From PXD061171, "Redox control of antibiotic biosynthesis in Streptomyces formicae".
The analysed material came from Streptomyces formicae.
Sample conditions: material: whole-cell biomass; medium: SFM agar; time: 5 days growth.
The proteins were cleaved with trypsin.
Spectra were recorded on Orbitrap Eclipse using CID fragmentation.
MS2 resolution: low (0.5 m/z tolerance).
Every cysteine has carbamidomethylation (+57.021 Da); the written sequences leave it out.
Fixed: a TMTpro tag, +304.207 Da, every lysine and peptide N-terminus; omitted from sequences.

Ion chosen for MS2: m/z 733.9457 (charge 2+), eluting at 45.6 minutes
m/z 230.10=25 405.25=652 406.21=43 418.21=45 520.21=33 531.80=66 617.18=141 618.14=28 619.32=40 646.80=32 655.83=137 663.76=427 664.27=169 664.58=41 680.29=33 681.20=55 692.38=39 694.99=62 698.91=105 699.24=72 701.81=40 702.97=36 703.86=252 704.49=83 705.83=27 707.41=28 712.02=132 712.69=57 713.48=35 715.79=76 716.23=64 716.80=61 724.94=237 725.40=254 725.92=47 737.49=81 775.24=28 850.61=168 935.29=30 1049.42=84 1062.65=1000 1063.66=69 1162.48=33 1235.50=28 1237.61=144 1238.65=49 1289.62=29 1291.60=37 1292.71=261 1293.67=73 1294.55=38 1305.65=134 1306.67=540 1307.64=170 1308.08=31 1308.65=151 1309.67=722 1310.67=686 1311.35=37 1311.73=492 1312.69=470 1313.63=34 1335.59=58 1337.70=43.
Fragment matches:
y3: 405.25
y3 13C: 406.21
y4: 520.21
y5: 617.18
y5 13C: 618.14
precursor-H2O²⁺: 724.94
b1: 737.49
b2: 850.61
b4: 1062.65
b4 13C: 1063.66
b6: 1292.71
b6 13C: 1293.67
Top hit: KLPDTER
ID confidence: 95%
Monoisotopic mass: 1465.8750 Da; Precursor error: +1.3 ppm; Explained intensity: 30%; Bonds covered: 5 of 6; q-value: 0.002; Measured neutral mass: 1465.877 Da